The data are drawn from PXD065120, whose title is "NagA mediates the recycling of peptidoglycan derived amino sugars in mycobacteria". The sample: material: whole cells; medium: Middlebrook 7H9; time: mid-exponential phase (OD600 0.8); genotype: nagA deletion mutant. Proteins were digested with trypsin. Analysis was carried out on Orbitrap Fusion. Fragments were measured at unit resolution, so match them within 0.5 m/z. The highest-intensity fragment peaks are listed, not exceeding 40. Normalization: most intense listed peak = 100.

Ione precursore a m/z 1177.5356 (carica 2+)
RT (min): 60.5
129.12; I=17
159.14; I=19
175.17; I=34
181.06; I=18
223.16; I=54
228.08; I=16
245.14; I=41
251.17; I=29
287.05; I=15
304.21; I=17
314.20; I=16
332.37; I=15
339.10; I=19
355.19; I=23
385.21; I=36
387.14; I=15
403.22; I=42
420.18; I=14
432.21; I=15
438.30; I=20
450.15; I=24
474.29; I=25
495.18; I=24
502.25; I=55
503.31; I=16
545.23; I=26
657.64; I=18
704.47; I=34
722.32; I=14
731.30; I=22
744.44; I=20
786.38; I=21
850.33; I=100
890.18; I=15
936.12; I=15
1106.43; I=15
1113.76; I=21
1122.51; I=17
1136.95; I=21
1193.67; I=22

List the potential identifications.
M(ox)PSAVGYQPTLADEM(ox)GELQER
Estimated confidence: 0.99

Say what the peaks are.
* 175.17 = y(1)
* 304.21 = y(2)
* 432.21 = y(3)
* 545.23 = y(4)
* 731.30 = y(6)
* 1122.51 = y(9)
* 1193.67 = y(10)
* 704.47 = y(12) 2+
* 245.14 = b(2)
* 403.22 = b(4)
* 502.25 = b(5)
* 722.32 = b(7)
* 850.33 = b(8)
* 228.08 = b(2)-NH3
* 314.20 = b(3)-H2O
* 385.21 = b(4)-H2O
* 474.29 = a(5)
* 503.31 = b(5) M+1

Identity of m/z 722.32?
The peak at m/z 722.32 is b(7): the first 7 residues (MPSAVGY), charge 1+.